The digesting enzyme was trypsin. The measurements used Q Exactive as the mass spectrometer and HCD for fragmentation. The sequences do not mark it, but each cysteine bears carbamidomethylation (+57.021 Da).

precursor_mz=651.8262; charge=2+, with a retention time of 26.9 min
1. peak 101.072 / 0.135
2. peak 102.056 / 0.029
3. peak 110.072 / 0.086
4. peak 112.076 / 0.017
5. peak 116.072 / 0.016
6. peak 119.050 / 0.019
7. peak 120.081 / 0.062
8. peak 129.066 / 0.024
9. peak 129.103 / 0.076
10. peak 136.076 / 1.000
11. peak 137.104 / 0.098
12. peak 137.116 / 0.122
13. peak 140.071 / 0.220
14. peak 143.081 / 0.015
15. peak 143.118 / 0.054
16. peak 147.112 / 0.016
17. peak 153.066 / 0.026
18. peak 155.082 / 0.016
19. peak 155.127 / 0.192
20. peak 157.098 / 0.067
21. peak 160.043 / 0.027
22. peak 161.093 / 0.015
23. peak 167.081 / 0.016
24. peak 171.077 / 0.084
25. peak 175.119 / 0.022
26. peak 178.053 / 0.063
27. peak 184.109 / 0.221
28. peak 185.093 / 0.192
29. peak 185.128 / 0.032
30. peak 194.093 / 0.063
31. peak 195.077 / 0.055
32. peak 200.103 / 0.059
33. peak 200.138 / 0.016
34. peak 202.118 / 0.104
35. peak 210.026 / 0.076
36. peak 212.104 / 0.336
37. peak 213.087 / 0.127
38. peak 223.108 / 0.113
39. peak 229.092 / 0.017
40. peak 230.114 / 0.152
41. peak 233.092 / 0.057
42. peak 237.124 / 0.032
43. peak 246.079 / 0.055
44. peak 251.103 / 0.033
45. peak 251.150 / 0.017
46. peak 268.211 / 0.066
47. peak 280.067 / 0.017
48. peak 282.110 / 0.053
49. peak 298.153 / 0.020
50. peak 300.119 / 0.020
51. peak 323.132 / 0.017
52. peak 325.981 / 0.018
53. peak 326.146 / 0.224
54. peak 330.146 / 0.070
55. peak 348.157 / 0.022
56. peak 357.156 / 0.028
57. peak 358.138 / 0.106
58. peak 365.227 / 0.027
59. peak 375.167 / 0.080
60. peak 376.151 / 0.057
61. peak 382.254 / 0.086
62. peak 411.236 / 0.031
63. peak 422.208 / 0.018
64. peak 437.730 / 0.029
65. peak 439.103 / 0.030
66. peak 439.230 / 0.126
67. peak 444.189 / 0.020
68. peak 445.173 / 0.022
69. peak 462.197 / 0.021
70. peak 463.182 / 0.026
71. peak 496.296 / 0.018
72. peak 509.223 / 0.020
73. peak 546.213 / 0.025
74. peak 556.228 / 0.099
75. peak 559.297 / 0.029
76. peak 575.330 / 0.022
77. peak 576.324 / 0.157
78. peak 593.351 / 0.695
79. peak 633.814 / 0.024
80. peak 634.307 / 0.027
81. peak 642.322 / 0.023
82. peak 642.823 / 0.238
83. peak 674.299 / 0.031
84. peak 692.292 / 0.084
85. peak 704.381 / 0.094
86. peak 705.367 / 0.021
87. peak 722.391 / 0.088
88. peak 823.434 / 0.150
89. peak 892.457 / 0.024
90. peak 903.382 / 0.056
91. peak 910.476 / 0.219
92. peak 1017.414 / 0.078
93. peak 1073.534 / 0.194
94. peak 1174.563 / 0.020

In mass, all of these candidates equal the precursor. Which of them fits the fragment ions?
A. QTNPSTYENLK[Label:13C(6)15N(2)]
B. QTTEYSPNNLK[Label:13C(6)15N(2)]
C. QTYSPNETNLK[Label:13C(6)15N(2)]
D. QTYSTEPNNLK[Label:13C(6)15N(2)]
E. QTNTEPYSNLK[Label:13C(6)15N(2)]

The answer is QTYSTEPNNLK[Label:13C(6)15N(2)], option D. Matched fragment ions of the b and y series: 6 for A, 8 for B, 8 for C, 11 for D and 6 for E.

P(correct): 0.99
Labelled peaks:
101.072  a1
102.056  imm(E)
136.076  imm(Y)
137.116  y1-H2O
155.127  y1
202.118  a2
212.104  b2-H2O
213.087  b2-NH3
223.108  YS-CO internal
229.092  NN internal
230.114  b2
233.092  YS-H2O internal
251.103  YS internal
268.211  y2
326.146  PNN internal
365.227  y3-NH3
375.167  b3-H2O
376.151  b3-NH3
382.254  y3
439.230  PNNL internal
462.197  b4-H2O
463.182  b4-NH3
496.296  y4
576.324  y5-NH3
593.351  y5
642.823  precursor-H2O²⁺
692.292  b6-H2O
704.381  y6-H2O
705.367  y6-NH3
722.391  y6
823.434  y7
892.457  y8-H2O
903.382  b8-H2O
910.476  y8
1017.414  b9-H2O
1073.534  y9
1174.563  y10